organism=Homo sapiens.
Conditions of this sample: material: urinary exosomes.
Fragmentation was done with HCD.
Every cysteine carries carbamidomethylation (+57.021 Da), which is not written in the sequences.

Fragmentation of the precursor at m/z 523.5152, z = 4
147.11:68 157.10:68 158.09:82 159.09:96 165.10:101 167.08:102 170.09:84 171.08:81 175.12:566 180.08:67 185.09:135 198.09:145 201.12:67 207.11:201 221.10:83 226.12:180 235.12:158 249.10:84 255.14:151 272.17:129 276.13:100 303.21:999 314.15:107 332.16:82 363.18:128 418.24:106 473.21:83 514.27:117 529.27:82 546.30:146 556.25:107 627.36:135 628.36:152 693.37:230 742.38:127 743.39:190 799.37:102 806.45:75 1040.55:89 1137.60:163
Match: QSFQTPQHPSFLFQDKR
Est. probability: 99%
Modified residues: none
Bond coverage: 8 of 16
Protein match: Galectin-3-binding protein (LGALS3BP, Q08380)
Organism: Homo sapiens
Matched peaks:
- y2, 303.21
- y1, 175.12
- y5, 693.37
- PQ internal, 226.12
- y9, 1137.60
- HP internal, 235.12
- y4, 546.30
- b2-H2O, 198.09
- PS internal, 185.09
- PQH internal, 363.18
- PSF-H2O internal, 314.15
- y3, 418.24
- PS-H2O internal, 167.08
- b7-H2O, 799.37
- FQ internal, 276.13
- y8, 1040.55
- b4-H2O, 473.21
- PSF internal, 332.16
- y1-NH3, 158.09
- y4-NH3, 529.27
- y6, 806.45
- PS-CO internal, 157.10